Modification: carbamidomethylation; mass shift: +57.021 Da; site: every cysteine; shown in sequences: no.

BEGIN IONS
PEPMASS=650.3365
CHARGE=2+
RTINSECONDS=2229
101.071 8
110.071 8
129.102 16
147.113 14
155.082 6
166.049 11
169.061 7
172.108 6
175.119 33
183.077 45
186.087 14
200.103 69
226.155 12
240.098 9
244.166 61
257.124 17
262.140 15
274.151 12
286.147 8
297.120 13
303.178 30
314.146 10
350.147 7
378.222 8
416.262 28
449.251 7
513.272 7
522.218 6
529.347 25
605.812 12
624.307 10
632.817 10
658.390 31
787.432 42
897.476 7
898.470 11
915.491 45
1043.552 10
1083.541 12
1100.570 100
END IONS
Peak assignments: 175.119 -> y1 +R; 303.178 -> y2 +Q; 416.262 -> y3 +L; 529.347 -> y4 +L; 658.390 -> y5 +E; 787.432 -> y6 +E; 915.491 -> y7 +Q; 1043.552 -> y8 +Q; 1100.570 -> y9 +G; 200.103 -> b2 +AQ; 257.124 -> b3 +G; 897.476 -> y7-H2O; 898.470 -> y7-NH3; 513.272 -> y8-H2O++; 1083.541 -> y9-NH3; 605.812 -> y10-H2O++; 183.077 -> b2-NH3; 240.098 -> b3-NH3; 172.108 -> a2; 186.087 -> int QG; 314.146 -> int QGQ; 101.071 -> Imm-Q
Proposed sequence: AQGQQEELLQR (firm)
Molecular formula: C53H90N18O20
Bonds covered: 9 of 10
Neutral mass: 1298.658 Da
Order not shown by the fragments: A1-Q2

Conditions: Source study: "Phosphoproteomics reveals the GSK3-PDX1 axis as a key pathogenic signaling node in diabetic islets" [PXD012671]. Species in the dataset: Homo sapiens and Mus musculus. Conditions of this sample: material: pancreatic islets. Enzymatic digestion was performed using trypsin. Recorded with HCD fragmentation (instrument: Q Exactive).